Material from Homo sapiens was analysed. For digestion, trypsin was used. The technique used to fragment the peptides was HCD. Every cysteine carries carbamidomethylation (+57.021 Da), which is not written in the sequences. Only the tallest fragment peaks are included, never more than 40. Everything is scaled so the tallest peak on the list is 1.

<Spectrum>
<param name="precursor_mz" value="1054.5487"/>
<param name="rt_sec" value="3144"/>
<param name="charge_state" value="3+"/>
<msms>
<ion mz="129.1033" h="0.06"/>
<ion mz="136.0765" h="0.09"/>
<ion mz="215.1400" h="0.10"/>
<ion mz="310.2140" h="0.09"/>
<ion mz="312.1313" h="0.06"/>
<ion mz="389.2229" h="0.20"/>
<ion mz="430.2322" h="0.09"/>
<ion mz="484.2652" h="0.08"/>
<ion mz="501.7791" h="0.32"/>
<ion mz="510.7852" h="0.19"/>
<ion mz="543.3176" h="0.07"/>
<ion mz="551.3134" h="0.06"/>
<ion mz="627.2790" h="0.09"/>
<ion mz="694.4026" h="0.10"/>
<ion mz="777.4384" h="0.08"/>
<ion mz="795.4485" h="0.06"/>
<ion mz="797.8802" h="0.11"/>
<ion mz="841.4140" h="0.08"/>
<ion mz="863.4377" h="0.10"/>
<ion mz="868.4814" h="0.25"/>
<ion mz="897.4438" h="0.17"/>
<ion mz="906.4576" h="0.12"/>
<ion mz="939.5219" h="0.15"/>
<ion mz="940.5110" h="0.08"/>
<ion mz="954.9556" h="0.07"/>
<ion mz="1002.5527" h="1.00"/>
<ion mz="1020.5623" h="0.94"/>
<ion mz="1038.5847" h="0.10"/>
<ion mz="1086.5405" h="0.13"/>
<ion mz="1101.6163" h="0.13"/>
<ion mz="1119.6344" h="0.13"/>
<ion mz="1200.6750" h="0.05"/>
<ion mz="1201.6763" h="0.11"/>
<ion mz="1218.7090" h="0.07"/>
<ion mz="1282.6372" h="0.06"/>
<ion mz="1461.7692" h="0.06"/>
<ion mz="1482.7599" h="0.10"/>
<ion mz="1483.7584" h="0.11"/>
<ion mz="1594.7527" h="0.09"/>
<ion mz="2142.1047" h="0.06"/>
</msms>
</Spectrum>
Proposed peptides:
1) LTITQFMNHPWINQSMVVPQTPLHTAR as its M+1 isotope - more likely than not
2) LTITQFMNHPWINQ(+0.98)SMVVPQTPLHTAR - less likely
Peak assignments for the leading candidate: b2 = 215.1400; b3-H2O = 310.2140; y7-H2O²⁺ = 389.2229; y4 = 484.2652; y9-H2O²⁺ = 501.7791; y9²⁺ = 510.7852; y10-H2O²⁺ = 551.3134; y6 = 694.4026; y7-H2O = 777.4384; y7 = 795.4485; b15-H2O²⁺ = 897.4438; b15²⁺ = 906.4576; y9-H2O = 1002.5527; y9 = 1020.5623; b9 = 1086.5405; y10-H2O = 1101.6163; y10 = 1119.6344; y11-H2O = 1200.6750; y11-NH3 = 1201.6763; y11 = 1218.7090; b22²⁺ = 1282.6372; b12 = 1482.7599; b12 iso1 = 1483.7584